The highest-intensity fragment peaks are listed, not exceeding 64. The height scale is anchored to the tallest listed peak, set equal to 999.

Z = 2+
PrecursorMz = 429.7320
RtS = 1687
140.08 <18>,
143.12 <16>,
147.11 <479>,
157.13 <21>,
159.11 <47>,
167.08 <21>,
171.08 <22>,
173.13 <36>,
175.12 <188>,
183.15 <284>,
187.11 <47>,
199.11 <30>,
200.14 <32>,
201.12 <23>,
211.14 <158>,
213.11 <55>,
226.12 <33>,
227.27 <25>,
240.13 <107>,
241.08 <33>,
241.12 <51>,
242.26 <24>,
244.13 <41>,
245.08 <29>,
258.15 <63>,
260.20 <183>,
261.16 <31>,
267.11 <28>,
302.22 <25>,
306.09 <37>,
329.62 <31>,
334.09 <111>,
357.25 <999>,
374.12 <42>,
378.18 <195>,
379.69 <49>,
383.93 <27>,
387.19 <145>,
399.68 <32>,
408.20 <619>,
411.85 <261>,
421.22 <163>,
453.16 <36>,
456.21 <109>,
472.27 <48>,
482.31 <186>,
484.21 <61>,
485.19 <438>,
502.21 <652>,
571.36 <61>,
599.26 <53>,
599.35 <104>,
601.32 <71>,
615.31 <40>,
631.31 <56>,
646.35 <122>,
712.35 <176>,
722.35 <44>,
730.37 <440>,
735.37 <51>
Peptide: KEEDPLK - very strong
Modified residues: none
Formula: C37H63N9O14
Calculated monoisotopic mass: 857.4494 Da
Mass error: -0.0 ppm
Measured neutral mass: 857.449 Da
Order not shown by the fragments: none
Matched peaks:
y1	147.11
y2	260.20
y3	357.25
y4	472.27
y5	601.32
y6	730.37
b2	258.15
b3	387.19
b4	502.21
b5	599.26
b6	712.35
b2-18	240.13
b2-17	241.12
b4-18	484.21
b4-17	485.19
parent-17^2	421.22
int. PL-28	183.15
int. PL	211.14
int. ED	245.08
int. EED	374.12

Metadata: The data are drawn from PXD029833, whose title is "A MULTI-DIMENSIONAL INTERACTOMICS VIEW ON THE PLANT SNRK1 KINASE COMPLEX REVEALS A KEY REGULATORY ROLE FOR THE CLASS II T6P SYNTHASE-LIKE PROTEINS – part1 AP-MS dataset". Organism of origin: Arabidopsis thaliana. GSrhino tag affinity purification on IgG magnetic beads from total protein extracts (some with DSP cross-linking or digitonin, or TAP), on-bead or in-solution Trypsin/Lys-C digestion, label-free LC-MS/MS on LTQ Orbitrap Velos or Q Exactive. Proteins were cut into peptides with trypsin.